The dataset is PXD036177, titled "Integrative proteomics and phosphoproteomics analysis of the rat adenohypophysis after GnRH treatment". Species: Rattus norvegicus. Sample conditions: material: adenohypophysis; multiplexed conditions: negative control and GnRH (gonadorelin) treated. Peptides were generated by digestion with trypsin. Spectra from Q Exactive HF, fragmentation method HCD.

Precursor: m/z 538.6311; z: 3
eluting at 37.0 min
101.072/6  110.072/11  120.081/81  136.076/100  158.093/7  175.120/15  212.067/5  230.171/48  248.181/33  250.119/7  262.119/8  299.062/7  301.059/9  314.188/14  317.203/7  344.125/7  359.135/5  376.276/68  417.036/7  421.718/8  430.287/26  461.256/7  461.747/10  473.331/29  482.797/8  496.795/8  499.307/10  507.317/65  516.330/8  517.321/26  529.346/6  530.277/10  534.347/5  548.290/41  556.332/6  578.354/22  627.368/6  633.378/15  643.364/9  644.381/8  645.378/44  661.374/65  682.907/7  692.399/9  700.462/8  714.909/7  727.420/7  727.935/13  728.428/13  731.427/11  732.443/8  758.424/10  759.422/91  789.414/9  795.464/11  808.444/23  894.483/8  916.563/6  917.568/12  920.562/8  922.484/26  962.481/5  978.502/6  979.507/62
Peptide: [+229.1629]-SSGSLFNNAMK[+229.1629]
Probability correct: 99%
Modified residues: a TMT 6/10/11-plex tag on the N-terminus and a TMT 6/10/11-plex tag on K11
Elemental formula: C64[13C]8H118N16[15N]2O21S
Bonds covered: 9 of 10
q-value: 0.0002
Observed mass: 1612.871 Da
Order not shown by the fragments: S2-G3
Fragment annotation: 376.276 -> y1; 507.317 -> y2; 578.354 -> y3; 692.399 -> y4; 317.203 -> b1; 461.256 -> b3; 548.290 -> b4; 661.374 -> b5; 808.444 -> b6; 922.484 -> b7; 789.414 -> y5-NH3; 530.277 -> b4-H2O; 643.364 -> b5-H2O; 633.378 -> a5; 120.081 -> imm. F; 230.171 -> cleaved tag